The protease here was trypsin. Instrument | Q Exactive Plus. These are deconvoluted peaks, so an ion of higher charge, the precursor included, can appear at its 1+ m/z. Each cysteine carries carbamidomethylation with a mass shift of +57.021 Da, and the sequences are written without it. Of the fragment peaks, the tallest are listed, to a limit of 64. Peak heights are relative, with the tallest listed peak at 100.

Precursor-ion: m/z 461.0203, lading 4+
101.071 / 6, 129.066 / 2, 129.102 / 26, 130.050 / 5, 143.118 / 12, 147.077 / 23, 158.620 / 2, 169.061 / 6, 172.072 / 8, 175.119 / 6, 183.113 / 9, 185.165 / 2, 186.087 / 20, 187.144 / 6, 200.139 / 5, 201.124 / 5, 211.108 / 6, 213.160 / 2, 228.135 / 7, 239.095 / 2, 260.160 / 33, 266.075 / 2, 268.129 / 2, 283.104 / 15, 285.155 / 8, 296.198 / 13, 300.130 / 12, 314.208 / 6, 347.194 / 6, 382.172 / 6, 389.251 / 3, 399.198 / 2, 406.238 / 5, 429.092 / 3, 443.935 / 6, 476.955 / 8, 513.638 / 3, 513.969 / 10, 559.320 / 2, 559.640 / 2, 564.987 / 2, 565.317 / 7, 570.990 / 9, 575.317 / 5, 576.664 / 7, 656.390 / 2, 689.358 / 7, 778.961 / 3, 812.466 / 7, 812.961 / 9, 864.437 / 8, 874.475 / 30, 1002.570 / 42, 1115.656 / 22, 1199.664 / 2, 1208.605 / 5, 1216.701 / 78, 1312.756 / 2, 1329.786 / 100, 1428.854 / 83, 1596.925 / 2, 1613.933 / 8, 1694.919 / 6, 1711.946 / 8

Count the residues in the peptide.
17 residues.

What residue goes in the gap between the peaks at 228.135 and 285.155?
The spacing of 57.020 matches glycine (G), whose residue mass is 57.021.

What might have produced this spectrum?
* INGQVITIKGKNGELTR, 99%

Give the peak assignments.
101.071 = imm(Q), 172.072 = int(NG), 175.119 = y1, 185.165 = int(VI-CO), 186.087 = int(GQ), 200.139 = a2, 211.108 = b2-NH3, 213.160 = int(VI), 228.135 = b2, 268.129 = b3-NH3, 285.155 = b3, 296.198 = int(VIT-H2O), 300.130 = int(NGQ), 314.208 = int(VIT), 389.251 = y3, 399.198 = int(NGQV), 406.238 = y11(3+), 443.935 = y12(3+), 476.955 = y13(3+), 575.317 = y5, 576.664 = y16(3+), 656.390 = y12-H2O(2+), 689.358 = y6, 778.961 = y14(2+), 874.475 = y8, 1002.570 = y9, 1115.656 = y10, 1216.701 = y11, 1312.756 = y12-NH3, 1329.786 = y12, 1428.854 = y13, 1613.933 = y15